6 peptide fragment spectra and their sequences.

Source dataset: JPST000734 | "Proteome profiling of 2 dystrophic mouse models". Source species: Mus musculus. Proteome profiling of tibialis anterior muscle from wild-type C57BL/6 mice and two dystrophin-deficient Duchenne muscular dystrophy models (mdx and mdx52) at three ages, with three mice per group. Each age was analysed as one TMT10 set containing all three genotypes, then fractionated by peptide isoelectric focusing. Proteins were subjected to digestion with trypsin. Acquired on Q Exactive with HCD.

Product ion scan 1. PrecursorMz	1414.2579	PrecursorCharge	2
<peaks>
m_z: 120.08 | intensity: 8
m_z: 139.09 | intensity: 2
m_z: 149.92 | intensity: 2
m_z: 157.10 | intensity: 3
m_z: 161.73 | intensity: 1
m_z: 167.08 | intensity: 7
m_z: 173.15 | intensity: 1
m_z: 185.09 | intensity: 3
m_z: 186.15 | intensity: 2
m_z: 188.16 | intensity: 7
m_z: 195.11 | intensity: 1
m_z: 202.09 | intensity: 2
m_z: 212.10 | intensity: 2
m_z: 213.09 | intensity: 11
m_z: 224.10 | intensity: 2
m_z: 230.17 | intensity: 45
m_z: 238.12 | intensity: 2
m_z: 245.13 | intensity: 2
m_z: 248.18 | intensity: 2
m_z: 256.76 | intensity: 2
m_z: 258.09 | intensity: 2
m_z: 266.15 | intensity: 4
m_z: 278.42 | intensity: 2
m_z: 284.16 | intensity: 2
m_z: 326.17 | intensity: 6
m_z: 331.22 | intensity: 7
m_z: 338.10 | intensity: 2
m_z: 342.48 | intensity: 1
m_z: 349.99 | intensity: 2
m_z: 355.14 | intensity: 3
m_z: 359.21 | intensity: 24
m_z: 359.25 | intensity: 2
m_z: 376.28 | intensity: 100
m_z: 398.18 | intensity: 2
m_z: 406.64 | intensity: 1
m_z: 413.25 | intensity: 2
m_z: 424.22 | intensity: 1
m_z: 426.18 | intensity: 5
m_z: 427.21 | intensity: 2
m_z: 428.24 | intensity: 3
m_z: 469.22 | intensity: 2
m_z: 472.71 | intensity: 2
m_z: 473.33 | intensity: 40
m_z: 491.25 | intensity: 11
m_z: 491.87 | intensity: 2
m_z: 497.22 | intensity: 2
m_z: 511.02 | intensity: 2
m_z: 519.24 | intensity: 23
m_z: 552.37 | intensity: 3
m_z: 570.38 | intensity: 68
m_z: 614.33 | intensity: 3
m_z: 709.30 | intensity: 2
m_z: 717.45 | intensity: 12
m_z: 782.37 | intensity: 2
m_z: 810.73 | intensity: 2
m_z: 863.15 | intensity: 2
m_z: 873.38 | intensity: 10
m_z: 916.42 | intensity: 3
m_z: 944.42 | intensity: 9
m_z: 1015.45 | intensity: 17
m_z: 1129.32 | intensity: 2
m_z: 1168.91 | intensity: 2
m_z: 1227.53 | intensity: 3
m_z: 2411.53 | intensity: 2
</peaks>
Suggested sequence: (tmt)-EC(cam)PPC(cam)AAPDLLGGPSVFIFPPK(tmt) - very likely, 90%
Bond coverage: 10 of 21
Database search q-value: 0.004
Fragment assignments:
y_1+: 376.28
y_3+: 570.38
whole tag: 230.17
y_2+: 473.33
b_1+: 359.21
b_2+: 519.24
b_7+: 1015.45
y_4+: 717.45
a_2+: 491.25
PD internal: 213.09
b_5+: 873.38
b_6+: 944.42
imm. F: 120.08
PS-H2O internal: 167.08
a_1+: 331.22
PDL internal: 326.17
PPC(cam)A internal: 426.18
PSV-H2O internal: 266.15
y_3-H2O+: 552.37
PS internal: 185.09
C(cam)PP internal: 355.14
PS-CO internal: 157.10
b_9+: 1227.53
a_6+: 916.42
PPC(cam)AA internal: 497.22
y_1-NH3+: 359.25
FP internal: 245.13
PSV internal: 284.16
C(cam)P internal: 258.09
GGP internal: 212.10
PP internal: 195.11

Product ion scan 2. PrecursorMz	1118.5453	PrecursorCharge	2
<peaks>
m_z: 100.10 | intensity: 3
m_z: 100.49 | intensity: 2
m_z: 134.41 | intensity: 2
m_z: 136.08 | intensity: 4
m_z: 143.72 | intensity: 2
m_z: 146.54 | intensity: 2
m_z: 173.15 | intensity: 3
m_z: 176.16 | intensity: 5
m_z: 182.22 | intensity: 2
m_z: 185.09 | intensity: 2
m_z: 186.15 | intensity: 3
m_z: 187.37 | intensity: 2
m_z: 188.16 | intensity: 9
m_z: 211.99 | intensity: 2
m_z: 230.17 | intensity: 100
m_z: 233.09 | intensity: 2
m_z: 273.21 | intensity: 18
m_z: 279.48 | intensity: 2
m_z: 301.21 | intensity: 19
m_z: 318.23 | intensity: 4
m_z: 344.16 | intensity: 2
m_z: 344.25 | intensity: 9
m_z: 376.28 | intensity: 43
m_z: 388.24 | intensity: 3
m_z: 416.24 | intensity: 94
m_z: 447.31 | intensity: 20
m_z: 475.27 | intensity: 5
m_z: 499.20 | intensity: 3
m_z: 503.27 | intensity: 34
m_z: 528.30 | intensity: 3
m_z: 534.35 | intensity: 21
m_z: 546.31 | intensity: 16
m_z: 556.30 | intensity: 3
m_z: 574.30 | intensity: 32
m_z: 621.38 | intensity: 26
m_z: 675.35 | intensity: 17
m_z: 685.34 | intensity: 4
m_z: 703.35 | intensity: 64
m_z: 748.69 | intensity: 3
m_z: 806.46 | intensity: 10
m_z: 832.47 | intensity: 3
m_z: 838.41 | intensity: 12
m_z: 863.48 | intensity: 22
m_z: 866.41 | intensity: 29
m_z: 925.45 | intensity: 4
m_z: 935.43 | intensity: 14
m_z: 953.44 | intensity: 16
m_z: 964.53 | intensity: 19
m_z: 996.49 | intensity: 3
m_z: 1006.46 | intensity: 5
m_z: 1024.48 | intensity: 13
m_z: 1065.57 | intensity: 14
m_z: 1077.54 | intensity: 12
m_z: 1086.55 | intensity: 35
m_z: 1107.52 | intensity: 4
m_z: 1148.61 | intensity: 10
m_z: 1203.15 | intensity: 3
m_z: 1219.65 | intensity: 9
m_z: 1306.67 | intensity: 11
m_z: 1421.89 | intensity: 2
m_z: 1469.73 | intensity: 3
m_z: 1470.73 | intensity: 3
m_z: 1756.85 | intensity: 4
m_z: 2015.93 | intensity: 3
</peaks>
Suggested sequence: (tmt)-ADSAEYSAM(ox)TTGGQSSAK(tmt) - near certain, 99%
Bond coverage: 16 of 17
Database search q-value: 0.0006
Protein: Myosin-binding protein C, slow-type (Mybpc1, A0A571BEN1)
Fragment assignments:
whole tag: 230.17
b_2+: 416.24
b_5+: 703.35
y_1+: 376.28
prec-CH4SO++: 1086.55
b_3+: 503.27
b_4+: 574.30
b_6+: 866.41
y_4+: 621.38
y_7+: 863.48
y_3+: 534.35
y_2+: 447.31
y_8+: 964.53
b_1+: 301.21
a_1+: 273.21
a_5+: 675.35
b_7+: 953.44
a_4+: 546.31
b_7-H2O+: 935.43
y_9+: 1065.57
b_8+: 1024.48
a_6+: 838.41
y_12-CH4SO+: 1306.67
y_10-CH4SO+: 1148.61
y_6+: 806.46
y_11-CH4SO+: 1219.65
a_3+: 475.27
b_8-H2O+: 1006.46
b_9-CH4SO+: 1107.52
a_7+: 925.45
imm. Y: 136.08
b_5-H2O+: 685.34
y_16-CH4SO+: 1756.85
a_2+: 388.24
b_4-H2O+: 556.30
a_8+: 996.49
TGGQ internal: 344.16

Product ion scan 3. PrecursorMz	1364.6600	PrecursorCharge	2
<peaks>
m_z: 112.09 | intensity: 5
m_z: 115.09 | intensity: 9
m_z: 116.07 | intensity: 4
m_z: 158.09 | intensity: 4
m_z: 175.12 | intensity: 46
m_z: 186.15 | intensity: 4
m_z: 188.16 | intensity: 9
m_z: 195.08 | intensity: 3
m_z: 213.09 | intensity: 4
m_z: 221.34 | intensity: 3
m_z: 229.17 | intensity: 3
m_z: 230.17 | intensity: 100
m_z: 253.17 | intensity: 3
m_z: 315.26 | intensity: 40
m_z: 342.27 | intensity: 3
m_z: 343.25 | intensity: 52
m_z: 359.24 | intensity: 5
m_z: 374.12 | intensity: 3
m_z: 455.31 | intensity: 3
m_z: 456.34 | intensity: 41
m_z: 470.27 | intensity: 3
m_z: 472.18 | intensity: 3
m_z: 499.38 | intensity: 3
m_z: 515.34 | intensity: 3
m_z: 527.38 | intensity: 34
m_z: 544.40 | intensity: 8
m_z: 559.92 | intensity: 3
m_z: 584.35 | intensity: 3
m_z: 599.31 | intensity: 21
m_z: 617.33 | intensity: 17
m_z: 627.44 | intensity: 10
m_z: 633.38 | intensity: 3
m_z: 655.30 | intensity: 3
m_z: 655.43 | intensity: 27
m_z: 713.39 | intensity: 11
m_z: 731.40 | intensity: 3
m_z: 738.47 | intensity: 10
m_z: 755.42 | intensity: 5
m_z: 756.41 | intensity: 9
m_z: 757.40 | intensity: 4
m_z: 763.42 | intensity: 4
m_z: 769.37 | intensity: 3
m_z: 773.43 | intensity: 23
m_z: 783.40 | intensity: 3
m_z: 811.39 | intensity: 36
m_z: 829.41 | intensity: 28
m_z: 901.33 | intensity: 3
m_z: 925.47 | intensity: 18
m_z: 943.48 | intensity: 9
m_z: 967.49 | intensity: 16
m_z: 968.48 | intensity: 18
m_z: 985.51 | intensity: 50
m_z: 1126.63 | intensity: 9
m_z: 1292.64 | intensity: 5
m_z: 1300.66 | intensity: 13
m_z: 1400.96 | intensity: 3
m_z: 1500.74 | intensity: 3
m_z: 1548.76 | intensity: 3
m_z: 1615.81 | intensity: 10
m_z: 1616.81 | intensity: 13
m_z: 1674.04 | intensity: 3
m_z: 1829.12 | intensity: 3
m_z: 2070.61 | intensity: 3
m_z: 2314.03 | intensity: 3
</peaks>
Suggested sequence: (tmt)-ILAQM(ox)TGTEYM(ox)QDPDEEALRR - very likely, 90%
Bond coverage: 8 of 20
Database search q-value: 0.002
Protein: LIM domain-binding protein 3 (Ldb3, Q9JKS4)
Fragment assignments:
whole tag: 230.17
b_1+: 343.25
y_8+: 985.51
y_1+: 175.12
b_2+: 456.34
a_1+: 315.26
b_3+: 527.38
b_4+: 655.43
y_6+: 773.43
y_8-NH3+: 968.48
y_8-H2O+: 967.49
a_4+: 627.44
b_5-CH4SO+: 738.47
y_6-NH3+: 756.41
b_9-CH4SO+: 1126.63
y_6-H2O+: 755.42
imm. R-NH3: 112.09
DP internal: 213.09
y_1-NH3+: 158.09
a_3+: 499.38
EALR internal: 470.27
PDEEAL internal: 655.30
DEE internal: 374.12
y_4+: 515.34

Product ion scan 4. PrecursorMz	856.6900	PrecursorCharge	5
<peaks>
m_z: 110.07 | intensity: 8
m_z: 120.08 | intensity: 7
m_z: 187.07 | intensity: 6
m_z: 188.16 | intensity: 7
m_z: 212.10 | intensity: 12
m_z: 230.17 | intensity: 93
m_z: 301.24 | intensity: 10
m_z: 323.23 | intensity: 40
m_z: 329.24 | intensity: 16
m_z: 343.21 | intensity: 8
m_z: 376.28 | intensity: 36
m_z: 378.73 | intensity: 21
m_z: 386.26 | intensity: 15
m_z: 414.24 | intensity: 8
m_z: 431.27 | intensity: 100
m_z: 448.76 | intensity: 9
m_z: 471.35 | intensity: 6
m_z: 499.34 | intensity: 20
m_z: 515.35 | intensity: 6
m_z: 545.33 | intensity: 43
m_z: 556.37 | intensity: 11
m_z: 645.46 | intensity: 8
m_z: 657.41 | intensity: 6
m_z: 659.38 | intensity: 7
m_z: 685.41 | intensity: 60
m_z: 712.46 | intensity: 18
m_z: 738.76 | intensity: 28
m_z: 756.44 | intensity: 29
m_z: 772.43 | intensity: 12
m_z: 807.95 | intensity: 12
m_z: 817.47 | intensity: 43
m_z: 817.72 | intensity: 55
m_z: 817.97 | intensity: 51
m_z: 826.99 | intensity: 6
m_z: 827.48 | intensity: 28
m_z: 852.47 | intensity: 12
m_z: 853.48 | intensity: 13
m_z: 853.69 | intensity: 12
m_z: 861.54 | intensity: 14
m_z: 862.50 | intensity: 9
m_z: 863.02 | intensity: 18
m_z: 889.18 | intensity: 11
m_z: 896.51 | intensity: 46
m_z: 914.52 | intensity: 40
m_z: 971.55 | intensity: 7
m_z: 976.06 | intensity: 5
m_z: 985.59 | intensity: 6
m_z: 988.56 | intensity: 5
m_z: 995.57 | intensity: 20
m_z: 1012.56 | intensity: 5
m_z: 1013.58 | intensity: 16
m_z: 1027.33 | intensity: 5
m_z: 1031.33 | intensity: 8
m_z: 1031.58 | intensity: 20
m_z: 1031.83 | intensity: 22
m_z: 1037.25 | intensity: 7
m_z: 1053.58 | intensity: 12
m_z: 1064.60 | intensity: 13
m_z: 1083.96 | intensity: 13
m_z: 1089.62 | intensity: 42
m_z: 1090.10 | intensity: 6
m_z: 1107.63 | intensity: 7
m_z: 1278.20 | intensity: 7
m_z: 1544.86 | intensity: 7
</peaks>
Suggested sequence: (tmt)-VGLGEAASVPGTVK(tmt)PEDK(tmt)LEAPELDLDSELRK(tmt) - near certain, 99%
Bond coverage: 20 of 31
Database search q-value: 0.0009
Protein: Titin (Ttn, A2ASS6)
Fragment assignments:
y_5++: 431.27
whole tag: 230.17
b_5+: 685.41
b_8-H2O+: 896.51
y_7++: 545.33
y_23+++: 1089.62
y_3++: 323.23
b_8+: 914.52
y_1+: 376.28
b_6+: 756.44
b_7+: 827.48
y_15+++: 738.76
b_3+: 499.34
b_9-H2O+: 995.57
b_14++: 863.02
PGTVK(tmt) internal: 712.46
b_9+: 1013.58
b_1+: 329.24
b_2+: 386.26
y_5+: 861.54
y_11++: 772.43
y_18+++: 852.47
y_12++: 807.95
b_4+: 556.37
b_20+++: 889.18
a_1+: 301.24
y_3+: 645.46
y_19+++: 971.55
y_18++: 1278.20
y_9++: 659.38
y_15++: 1107.63
y_2-NH3+: 515.35
a_9+: 985.59
a_3+: 471.35
GE internal: 187.07
a_5+: 657.41
b_16++: 976.06

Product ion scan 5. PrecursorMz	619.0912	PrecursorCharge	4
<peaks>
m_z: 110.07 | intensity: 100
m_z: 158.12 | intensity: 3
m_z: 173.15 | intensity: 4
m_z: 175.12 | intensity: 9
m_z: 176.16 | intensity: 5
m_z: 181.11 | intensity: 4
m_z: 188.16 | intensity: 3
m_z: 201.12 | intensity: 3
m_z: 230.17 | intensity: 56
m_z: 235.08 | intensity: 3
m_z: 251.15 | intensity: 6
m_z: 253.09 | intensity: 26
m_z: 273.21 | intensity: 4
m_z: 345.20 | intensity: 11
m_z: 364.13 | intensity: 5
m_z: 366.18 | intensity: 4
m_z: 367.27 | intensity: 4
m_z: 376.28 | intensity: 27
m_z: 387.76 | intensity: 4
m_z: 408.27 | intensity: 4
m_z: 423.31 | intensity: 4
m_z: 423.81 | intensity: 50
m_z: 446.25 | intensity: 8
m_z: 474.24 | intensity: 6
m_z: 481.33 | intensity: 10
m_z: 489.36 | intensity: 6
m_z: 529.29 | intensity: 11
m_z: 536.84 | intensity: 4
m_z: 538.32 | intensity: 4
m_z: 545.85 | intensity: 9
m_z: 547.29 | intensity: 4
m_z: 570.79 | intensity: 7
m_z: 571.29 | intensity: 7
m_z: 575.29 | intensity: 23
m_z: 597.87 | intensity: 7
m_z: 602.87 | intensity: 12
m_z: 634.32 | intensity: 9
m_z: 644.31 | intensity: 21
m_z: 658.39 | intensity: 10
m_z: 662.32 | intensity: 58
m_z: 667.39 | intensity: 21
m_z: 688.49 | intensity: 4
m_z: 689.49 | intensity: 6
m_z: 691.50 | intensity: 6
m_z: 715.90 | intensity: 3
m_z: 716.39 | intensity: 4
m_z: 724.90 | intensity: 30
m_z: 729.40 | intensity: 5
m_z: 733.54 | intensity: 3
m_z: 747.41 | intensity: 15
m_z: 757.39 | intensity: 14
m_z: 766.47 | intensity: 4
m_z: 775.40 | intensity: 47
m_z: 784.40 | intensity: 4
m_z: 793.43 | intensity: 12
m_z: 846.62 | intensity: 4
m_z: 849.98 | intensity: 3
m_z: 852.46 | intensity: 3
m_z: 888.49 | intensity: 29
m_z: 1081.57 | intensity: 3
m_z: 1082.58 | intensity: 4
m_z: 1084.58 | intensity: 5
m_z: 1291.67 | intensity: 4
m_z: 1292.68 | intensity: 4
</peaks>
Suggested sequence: (tmt)-DTESLLHDENEDLK(tmt)K(tmt) - near certain, 99%
Bond coverage: 14 of 14
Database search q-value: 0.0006
Protein: Peptide chain release factor 1-like, mitochondrial (Mtrf1l, Q8BJU9)
Fragment assignments:
imm. H: 110.07
b_4+: 662.32
whole tag: 230.17
y_3++: 423.81
b_5+: 775.40
y_8++: 724.90
b_6+: 888.49
y_1+: 376.28
HD internal: 253.09
b_3+: 575.29
b_4-H2O+: 644.31
y_7++: 667.39
a_5+: 747.41
b_5-H2O+: 757.39
y_6++: 602.87
y_9++: 793.43
b_1+: 345.20
y_9+++: 529.29
y_7-H2O++: 658.39
y_4++: 481.33
a_4+: 634.32
y_5++: 545.85
b_2+: 446.25
b_8++ isotope: 571.29
b_8++: 570.79
LH internal: 251.15
y_3+: 846.62
a_3+: 547.29
LHD internal: 366.18
y_2++: 367.27
y_8-NH3++: 716.39
y_5-H2O++: 536.84
y_8-H2O++: 715.90
y_2+: 733.54
y_10++: 849.98
SL internal: 201.12

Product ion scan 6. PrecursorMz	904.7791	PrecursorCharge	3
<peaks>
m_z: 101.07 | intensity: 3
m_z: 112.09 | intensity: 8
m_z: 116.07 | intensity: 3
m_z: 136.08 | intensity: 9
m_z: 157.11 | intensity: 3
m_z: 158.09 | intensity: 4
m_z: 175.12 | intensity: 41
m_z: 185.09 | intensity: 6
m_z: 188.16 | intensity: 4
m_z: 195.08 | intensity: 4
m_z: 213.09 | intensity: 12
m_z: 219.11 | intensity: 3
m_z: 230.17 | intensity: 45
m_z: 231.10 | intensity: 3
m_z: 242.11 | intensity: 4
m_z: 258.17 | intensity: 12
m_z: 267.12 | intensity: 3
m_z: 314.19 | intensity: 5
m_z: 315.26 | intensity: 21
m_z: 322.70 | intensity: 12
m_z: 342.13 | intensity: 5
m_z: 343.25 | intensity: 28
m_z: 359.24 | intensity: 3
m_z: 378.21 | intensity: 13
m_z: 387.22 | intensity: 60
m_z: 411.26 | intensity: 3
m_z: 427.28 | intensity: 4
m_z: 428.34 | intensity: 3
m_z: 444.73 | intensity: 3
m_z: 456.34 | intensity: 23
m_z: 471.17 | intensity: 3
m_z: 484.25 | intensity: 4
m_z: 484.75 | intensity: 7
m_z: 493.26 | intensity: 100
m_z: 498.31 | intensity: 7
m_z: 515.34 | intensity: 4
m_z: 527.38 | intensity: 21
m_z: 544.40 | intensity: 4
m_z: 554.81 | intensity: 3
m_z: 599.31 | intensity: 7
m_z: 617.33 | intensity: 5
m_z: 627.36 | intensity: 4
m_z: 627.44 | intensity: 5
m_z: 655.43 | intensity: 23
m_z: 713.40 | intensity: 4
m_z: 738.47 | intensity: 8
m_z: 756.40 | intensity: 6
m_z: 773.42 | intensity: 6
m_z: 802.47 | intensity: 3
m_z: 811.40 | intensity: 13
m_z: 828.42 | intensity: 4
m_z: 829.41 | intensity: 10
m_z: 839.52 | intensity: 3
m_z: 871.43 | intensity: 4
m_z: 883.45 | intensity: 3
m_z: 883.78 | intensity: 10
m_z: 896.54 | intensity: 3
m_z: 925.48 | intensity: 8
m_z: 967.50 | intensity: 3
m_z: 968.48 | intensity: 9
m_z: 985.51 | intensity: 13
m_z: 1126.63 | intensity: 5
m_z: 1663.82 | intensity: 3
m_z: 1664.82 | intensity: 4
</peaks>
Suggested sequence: (tmt)-ILAQM(ox)TGTEYMQDPDEEALRR - very likely, 95%
Bond coverage: 11 of 20
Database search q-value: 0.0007
Protein: LIM domain-binding protein 3 (Ldb3, Q9JKS4)
Fragment assignments:
y_8++: 493.26
y_6++: 387.22
whole tag: 230.17
y_1+: 175.12
b_1+: 343.25
b_2+: 456.34
b_4+: 655.43
a_1+: 315.26
b_3+: 527.38
y_6-H2O++: 378.21
y_8+: 985.51
y_4++: 258.17
y_5++: 322.70
DP internal: 213.09
imm. Y: 136.08
y_8-NH3+: 968.48
imm. R-NH3: 112.09
b_5-CH4SO+: 738.47
y_8-NH3++: 484.75
y_4-NH3+: 498.31
DP-CO internal: 185.09
y_6-NH3+: 756.40
y_6+: 773.42
a_4+: 627.44
b_9-CH4SO+: 1126.63
PDE internal: 342.13
y_2-NH3+: 314.19
y_4+: 515.34
y_8-H2O++: 484.25
y_7-NH3+: 871.43
y_5-NH3+: 627.36
y_1-NH3+: 158.09
y_3-NH3+: 427.28
b_13-CH4SO+ isotope: 1664.82
b_6-CH4SO+: 839.52
y_1-H2O+: 157.11
a_2+: 428.34
b_13-CH4SO+: 1663.82
y_7++: 444.73
prec-CH4SO+++: 883.45
y_8-H2O+: 967.50
b_7-CH4SO+: 896.54
imm. Q: 101.07
b_5+: 802.47
TE internal: 231.10
PDEE internal: 471.17